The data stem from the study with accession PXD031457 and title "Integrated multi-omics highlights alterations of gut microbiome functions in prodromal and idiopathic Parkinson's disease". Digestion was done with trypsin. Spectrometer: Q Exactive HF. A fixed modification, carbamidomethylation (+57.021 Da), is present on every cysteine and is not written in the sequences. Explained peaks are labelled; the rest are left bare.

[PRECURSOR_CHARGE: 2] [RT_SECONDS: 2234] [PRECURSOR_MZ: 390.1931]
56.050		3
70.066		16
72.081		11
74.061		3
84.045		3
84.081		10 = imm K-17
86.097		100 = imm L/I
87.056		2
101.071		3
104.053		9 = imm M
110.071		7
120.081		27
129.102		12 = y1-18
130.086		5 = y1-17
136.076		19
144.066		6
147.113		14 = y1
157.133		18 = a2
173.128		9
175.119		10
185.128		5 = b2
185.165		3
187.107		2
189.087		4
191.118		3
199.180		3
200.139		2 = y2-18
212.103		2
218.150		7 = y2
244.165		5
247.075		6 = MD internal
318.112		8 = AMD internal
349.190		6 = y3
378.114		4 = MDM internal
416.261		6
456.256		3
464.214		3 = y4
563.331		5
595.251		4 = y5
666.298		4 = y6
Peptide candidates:
1) LAMDMAK, probability 0.99
Mass error: -0.1 ppm
Share of listed intensity explained: 58%
Backbone bonds with an ion: 6 of 6
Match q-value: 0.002